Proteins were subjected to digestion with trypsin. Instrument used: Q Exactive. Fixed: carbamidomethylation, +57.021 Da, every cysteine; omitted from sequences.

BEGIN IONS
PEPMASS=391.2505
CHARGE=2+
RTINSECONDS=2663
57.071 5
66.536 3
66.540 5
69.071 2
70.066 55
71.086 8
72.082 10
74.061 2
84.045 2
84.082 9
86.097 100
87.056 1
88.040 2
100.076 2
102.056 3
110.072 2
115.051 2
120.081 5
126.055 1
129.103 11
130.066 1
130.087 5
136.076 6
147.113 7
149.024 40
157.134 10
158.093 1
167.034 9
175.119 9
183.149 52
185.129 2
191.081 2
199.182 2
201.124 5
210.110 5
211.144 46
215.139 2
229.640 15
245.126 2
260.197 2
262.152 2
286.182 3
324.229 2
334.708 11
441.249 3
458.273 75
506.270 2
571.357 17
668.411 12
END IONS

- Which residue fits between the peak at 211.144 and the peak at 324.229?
  The match is leucine or isoleucine (L/I): gap 113.085, residue mass 113.084.

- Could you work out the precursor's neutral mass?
  With 1.00728 as the proton mass, (m/z − 1.00728) × 2 = 780.486 Da.

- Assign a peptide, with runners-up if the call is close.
  LPLPVSR
Assignment confidence: firm, 99%

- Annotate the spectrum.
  {"175.119": "y1+", "262.152": "y2+", "458.273": "y4+", "229.640": "y4++", "571.357": "y5+", "286.182": "y5++", "668.411": "y6+", "334.708": "y6++", "211.144": "b2+", "324.229": "b3+", "158.093": "y1-NH3+", "245.126": "y2-NH3+", "441.249": "y4-NH3+", "183.149": "a2+", "70.066": "imm(P)", "72.082": "imm(V)", "86.097": "imm(L/I)"}

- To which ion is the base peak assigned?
  The signal at m/z 86.097 corresponds to imm(L/I), namely the immonium ion of leucine or isoleucine.

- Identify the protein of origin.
  Single-stranded-DNA-specific exonuclease RecJ (Pden_1877, A1B378), residues 36 to 42.

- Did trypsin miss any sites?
  Zero missed sites.